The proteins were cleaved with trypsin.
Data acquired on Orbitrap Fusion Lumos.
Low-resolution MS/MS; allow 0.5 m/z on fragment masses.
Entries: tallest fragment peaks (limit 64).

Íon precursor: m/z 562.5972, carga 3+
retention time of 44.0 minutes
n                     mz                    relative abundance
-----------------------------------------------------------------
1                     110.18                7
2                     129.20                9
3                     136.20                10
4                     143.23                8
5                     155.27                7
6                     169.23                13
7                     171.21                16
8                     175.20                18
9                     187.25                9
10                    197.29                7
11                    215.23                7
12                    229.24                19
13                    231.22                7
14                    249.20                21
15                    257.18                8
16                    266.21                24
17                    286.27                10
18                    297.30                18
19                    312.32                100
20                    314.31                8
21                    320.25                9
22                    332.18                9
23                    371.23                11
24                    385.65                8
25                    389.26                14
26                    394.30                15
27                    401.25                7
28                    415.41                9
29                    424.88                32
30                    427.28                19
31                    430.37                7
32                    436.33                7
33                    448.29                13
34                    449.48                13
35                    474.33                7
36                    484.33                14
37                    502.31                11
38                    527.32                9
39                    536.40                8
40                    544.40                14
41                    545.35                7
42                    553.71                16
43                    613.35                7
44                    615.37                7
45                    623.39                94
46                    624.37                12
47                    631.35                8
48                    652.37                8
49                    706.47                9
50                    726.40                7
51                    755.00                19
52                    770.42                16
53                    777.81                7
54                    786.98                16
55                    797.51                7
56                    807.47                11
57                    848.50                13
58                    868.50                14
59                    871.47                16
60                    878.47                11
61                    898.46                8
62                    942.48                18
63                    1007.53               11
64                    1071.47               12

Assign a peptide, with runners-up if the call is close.
IGDDTLEATM[+15.9949]PVDHR (prob. 0.99)

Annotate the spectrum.
110.18 is imm. H | 143.23 is a2 | 171.21 is b2 | 175.20 is y1 | 286.27 is b3 | 312.32 is y2 | 385.65 is y6 2+ | 401.25 is b4 | 427.28 is y3 | 436.33 is y7 2+ | 474.33 is a5 | 484.33 is b5-H2O | 502.31 is b5 | 527.32 is y9-H2O 2+ | 536.40 is y9 2+ | 615.37 is b6 | 623.39 is y5 | 624.37 is y5 isotope | 726.40 is b7-H2O | 770.42 is y6 | 786.98 is y14 2+ | 797.51 is b8-H2O | 871.47 is y7 | 898.46 is b9-H2O | 942.48 is y8 | 1071.47 is y9

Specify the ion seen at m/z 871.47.
That's y7 at m/z 871.47, in other words the last 7 residues (TMPVDHR), charge 1+.